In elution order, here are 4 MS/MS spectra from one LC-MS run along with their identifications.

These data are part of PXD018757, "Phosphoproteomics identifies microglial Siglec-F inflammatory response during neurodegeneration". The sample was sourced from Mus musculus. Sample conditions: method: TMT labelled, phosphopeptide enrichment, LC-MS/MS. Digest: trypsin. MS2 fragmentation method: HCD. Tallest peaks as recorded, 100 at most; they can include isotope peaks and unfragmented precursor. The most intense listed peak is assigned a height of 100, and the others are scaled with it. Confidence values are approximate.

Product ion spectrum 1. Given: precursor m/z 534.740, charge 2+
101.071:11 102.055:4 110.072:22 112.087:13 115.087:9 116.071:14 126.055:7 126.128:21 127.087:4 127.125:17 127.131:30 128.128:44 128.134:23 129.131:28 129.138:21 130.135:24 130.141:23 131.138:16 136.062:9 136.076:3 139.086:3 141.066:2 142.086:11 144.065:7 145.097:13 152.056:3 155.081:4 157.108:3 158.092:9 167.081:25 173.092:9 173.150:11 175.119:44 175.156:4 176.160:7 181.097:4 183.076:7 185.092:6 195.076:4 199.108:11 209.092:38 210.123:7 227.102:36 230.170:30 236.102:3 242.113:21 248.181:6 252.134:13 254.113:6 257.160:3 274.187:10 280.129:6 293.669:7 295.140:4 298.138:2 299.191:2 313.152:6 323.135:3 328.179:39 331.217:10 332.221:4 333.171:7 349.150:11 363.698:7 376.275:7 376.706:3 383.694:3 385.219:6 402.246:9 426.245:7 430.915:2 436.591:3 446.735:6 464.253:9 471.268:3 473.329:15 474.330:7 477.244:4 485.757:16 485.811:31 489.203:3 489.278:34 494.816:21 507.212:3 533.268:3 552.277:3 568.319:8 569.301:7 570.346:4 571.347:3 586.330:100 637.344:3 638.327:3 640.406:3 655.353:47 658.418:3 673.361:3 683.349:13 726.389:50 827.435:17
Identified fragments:
175.119 → y1+ +R
274.187 → y2+ +V
402.246 → y3+ +Q
489.278 → y4+ +S
586.330 → y5+ +P
293.669 → y5++
144.065 → b1+ +(+42.01)-T
157.108 → y1-H2O+
158.092 → y1-NH3+
257.160 → y2-NH3+
385.219 → y3-NH3+
471.268 → y4-H2O+
568.319 → y5-H2O+
569.301 → y5-NH3+
655.353 → y6-H3PO4+
328.179 → y6-H3PO4++
726.389 → y7-H3PO4+
363.698 → y7-H3PO4++
827.435 → y8-H3PO4+
227.102 → b2-H2O+
298.138 → b3-H2O+
116.071 → a1+
145.097 → internal-TA-CO
155.081 → internal-TA-H2O
167.081 → internal-PS-H2O
173.092 → internal-TA
185.092 → internal-PS
295.140 → internal-PSQ-H2O
313.152 → internal-PSQ
101.071 → Q immonium
112.087 → R-NH3 immonium
126.128 → reporter
127.125 → reporter
127.131 → reporter
128.128 → reporter
128.134 → reporter
129.131 → reporter
129.138 → reporter
130.135 → reporter
130.141 → reporter
131.138 → reporter
Candidate peptides: {"(+42.01)-TTAS(+79.97)PSQVR": 0.99}

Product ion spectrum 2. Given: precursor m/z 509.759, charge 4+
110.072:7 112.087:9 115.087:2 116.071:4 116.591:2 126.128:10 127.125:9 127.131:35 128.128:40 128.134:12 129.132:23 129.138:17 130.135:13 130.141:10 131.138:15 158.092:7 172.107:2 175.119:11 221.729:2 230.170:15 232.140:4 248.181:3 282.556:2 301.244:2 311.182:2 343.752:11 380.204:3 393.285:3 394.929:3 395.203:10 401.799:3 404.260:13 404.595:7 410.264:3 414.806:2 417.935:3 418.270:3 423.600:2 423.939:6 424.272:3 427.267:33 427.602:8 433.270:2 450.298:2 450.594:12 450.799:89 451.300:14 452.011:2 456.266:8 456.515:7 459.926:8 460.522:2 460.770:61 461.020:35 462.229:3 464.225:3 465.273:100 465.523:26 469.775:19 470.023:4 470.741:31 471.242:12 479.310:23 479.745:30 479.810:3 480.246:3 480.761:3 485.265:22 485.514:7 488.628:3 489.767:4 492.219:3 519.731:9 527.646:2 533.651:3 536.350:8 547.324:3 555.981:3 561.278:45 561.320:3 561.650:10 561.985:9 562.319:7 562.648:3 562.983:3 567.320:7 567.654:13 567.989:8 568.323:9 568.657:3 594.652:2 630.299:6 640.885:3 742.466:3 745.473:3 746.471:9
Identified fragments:
175.119 → y1+ +R
232.140 → y2+ +G
395.203 → y3+ +Y
343.752 → b2++ +(+229.16)-VK(+229.16)
393.285 → b3++ +V
450.799 → b4++ +D
479.310 → b5++ +G
404.260 → b7+++ +PR
459.926 → b8+++ +S(+79.97)
158.092 → y1-NH3+
464.225 → y4-H3PO4+
561.278 → y5-H3PO4+
519.731 → y9-H3PO4++
301.244 → a1+
485.265 → parent-H3PO4++++
311.182 → internal-GPR
112.087 → R-NH3 immonium
230.170 → intact tag
126.128 → reporter
127.125 → reporter
127.131 → reporter
128.128 → reporter
128.134 → reporter
129.132 → reporter
129.138 → reporter
130.135 → reporter
130.141 → reporter
131.138 → reporter
404.595 → b7+++ isotope
451.300 → b4++ isotope
479.810 → b5++ isotope
485.514 → parent-H3PO4++++ isotope
Candidate peptides: {"(+229.16)-VK(+229.16)VDGPRS(+79.97)PS(+79.97)YGR": 0.99}

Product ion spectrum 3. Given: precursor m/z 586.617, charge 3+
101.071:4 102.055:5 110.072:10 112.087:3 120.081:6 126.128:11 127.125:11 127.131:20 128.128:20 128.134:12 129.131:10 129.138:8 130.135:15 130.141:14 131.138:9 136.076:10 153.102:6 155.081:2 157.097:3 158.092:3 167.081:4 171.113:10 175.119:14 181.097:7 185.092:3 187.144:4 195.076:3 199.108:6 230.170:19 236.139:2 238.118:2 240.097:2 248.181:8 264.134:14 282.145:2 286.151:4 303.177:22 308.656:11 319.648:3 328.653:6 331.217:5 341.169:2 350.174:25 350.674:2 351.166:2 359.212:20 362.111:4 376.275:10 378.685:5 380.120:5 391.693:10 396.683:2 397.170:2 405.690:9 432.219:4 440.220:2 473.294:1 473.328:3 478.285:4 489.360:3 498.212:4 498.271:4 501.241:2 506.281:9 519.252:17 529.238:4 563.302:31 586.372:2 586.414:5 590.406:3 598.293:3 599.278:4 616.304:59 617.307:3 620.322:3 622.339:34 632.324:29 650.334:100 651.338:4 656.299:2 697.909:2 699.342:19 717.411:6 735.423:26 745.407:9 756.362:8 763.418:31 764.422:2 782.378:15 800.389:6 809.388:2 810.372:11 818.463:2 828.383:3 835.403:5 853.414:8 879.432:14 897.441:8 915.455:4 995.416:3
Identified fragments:
175.119 → y1+ +R
303.177 → y2+ +Q
432.219 → y3+ +E
519.252 → y4+ +S
616.304 → y5+ +P
308.656 → y5++
995.416 → y8+ +PTT(+79.97)
498.212 → y8++
359.212 → b1+ +(+229.16)-E
506.281 → b2+ +F
563.302 → b3+ +G
650.334 → b4+ +S
763.418 → b5+ +L
158.092 → y1-NH3+
286.151 → y2-NH3+
501.241 → y4-H2O+
598.293 → y5-H2O+
599.278 → y5-NH3+
699.342 → y6-H3PO4+
350.174 → y6-H3PO4++
800.389 → y7-H3PO4+
897.441 → y8-H3PO4+
632.324 → b4-H2O+
745.407 → b5-H2O+
331.217 → a1+
478.285 → a2+
622.339 → a4+
735.423 → a5+
157.097 → internal-PS-CO
167.081 → internal-PS-H2O
171.113 → internal-PT-CO
181.097 → internal-PT-H2O
185.092 → internal-PS
199.108 → internal-PT
362.111 → internal-PTT(+79.97)-H2O
380.120 → internal-PTT(+79.97)
101.071 → Q immonium
102.055 → E immonium
112.087 → R-NH3 immonium
120.081 → F immonium
230.170 → intact tag
126.128 → reporter
127.125 → reporter
127.131 → reporter
128.128 → reporter
128.134 → reporter
129.131 → reporter
129.138 → reporter
130.135 → reporter
130.141 → reporter
131.138 → reporter
350.674 → y6-H3PO4++ isotope
617.307 → y5+ isotope
651.338 → b4+ isotope
764.422 → b5+ isotope
Candidate peptides: {"(+229.16)-EFGSLPTT(+79.97)PSEQR": 0.98}

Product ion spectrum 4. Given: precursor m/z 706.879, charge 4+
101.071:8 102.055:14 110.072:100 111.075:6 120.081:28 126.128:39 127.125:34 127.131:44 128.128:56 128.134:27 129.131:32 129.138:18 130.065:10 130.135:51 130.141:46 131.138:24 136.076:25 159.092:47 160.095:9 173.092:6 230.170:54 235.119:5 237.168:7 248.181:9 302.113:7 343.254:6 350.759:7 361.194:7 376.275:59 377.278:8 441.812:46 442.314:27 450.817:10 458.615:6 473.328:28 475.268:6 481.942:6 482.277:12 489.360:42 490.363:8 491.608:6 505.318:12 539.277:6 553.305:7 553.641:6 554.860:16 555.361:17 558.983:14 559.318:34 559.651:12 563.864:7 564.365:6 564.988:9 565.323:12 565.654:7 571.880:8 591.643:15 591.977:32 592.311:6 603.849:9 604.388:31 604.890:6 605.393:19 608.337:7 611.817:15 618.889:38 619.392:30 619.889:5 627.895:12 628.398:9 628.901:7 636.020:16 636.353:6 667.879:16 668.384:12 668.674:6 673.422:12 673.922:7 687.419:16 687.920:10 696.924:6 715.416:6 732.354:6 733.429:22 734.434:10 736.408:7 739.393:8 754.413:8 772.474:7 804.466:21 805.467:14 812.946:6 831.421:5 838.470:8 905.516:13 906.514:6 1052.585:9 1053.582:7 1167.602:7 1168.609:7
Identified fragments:
376.275 → y1+ +K(+229.16)
489.360 → y2+ +L
604.388 → y3+ +D
733.429 → y4+ +E
804.466 → y5+ +A
905.516 → y6+ +T
1052.585 → y7+ +F
1167.602 → y8+ +D
343.254 → b1+ +(+229.16)-L
350.759 → b2++ +K(+229.16)
603.849 → b6++
667.879 → b7++ +Q
736.408 → b8++ +H
553.305 → b9+++ +W
591.643 → b10+++ +D
715.416 → y4-H2O+
441.812 → b4-H3PO4++
554.860 → b6-H3PO4++
618.889 → b7-H3PO4++
687.419 → b8-H3PO4++
173.092 → internal-TA
302.113 → internal-WD
101.071 → Q immonium
102.055 → E immonium
110.072 → H immonium
120.081 → F immonium
159.092 → W immonium
230.170 → intact tag
126.128 → reporter
127.125 → reporter
127.131 → reporter
128.128 → reporter
128.134 → reporter
129.131 → reporter
129.138 → reporter
130.135 → reporter
130.141 → reporter
131.138 → reporter
111.075 → H immonium isotope
160.095 → W immonium isotope
377.278 → y1+ isotope
442.314 → b4-H3PO4++ isotope
490.363 → y2+ isotope
553.641 → b9+++ isotope
555.361 → b6-H3PO4++ isotope
605.393 → y3+ isotope
619.392 → b7-H3PO4++ isotope
619.889 → b7-H3PO4++ 2nd isotope
668.384 → b7++ isotope
687.920 → b8-H3PO4++ isotope
734.434 → y4+ isotope
805.467 → y5+ isotope
906.514 → y6+ isotope
1053.582 → y7+ isotope
1168.609 → y8+ isotope
Candidate peptides: {"(+229.16)-LK(+229.16)IS(+79.97)PEQHWDFTAEDLK(+229.16)": 0.99}